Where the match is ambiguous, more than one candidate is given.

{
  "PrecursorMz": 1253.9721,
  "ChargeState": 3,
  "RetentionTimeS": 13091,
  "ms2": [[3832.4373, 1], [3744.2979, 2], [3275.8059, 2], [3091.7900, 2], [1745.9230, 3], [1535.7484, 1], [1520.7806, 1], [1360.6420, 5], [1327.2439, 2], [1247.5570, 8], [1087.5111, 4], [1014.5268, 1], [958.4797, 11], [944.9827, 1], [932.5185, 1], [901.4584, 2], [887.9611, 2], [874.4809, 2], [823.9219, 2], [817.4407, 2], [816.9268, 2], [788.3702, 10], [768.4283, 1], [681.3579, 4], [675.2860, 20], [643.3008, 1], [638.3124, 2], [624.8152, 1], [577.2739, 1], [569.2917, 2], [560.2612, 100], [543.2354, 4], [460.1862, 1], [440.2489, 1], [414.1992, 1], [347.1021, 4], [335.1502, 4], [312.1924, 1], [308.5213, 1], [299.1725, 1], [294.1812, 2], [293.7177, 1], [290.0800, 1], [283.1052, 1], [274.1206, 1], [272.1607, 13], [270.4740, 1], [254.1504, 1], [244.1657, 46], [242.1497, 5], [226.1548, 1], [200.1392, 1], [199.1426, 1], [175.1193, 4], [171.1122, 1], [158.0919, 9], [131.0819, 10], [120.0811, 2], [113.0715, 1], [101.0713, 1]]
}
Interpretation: (+57.02)-TLPTLQELHLSDNLLGDAGLQLLC(+57.02)EGLLDPQC(+57.02)R (prob. 0.30)
Matched peaks: immonium Q 101.0713, a1 131.0819, y1-NH3 158.0919, int LG 171.1122, y1 175.1193, int LQ 242.1497, a2 244.1657, b2-H2O 254.1504, b2 272.1607, int LC(+57.02) 274.1206, int C(+57.02)E 290.0800, int LPT-H2O 294.1812, int GLQ 299.1725, int LPT 312.1924, y2 335.1502, int C(+57.02)EG 347.1021, int PTLQ 440.2489, int LC(+57.02)EG 460.1862, y4-NH3 543.2354, y4 560.2612, int PTLQE 569.2917, y5 675.2860, y6 788.3702, b14^2 816.9268, y7 901.4584, y8 958.4797, b19-H2O^2 1014.5268, y9 1087.5111, y10 1247.5570, y11 1360.6420, b15 1745.9230

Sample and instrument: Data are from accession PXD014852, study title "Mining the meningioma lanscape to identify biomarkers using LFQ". Origin (species): Homo sapiens. Experimental condition: material: brain tumor tissue; clinical group: meningioma. enzyme=trypsin. Data were collected with HCD fragmentation on Q Exactive.